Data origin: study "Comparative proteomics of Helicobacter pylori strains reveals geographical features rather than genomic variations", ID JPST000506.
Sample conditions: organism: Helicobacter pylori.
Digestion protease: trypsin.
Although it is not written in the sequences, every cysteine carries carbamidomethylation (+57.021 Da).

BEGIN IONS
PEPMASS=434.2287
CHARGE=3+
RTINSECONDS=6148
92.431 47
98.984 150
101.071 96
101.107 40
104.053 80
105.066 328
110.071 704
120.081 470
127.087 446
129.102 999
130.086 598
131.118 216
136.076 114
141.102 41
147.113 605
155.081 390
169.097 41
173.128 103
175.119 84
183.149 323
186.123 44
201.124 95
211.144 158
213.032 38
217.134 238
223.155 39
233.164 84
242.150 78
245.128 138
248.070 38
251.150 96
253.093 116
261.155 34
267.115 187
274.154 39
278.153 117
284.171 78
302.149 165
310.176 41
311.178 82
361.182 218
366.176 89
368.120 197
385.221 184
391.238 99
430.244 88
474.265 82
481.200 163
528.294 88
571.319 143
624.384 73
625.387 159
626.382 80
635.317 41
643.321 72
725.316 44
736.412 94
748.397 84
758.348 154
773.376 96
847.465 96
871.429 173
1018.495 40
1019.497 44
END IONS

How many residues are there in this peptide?
Peptide length = 11 residues.

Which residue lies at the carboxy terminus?
Lysine, written K.

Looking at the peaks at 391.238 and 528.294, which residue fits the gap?
Taking the difference yields 137.056, in agreement with histidine (H), residue mass 137.059.

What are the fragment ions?
147.113 y1 | 278.153 y2 | 391.238 y3 | 528.294 y4 | 643.321 y5 | 758.348 y6 | 871.429 y7 | 1018.495 y8 | 186.123 b2 | 430.244 b4 | 773.376 b7 | 129.102 y1-H2O | 130.086 y1-NH3 | 169.097 b2-NH3 | 101.107 a1 | 302.149 int GPF | 366.176 int DHL | 368.120 int DDH | 481.200 int IDDH | 104.053 imm(M) | 110.071 imm(H) | 120.081 imm(F) | 1019.497 y8 iso1

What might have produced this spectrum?
* KGPFIDDHLMK, near certain, 99%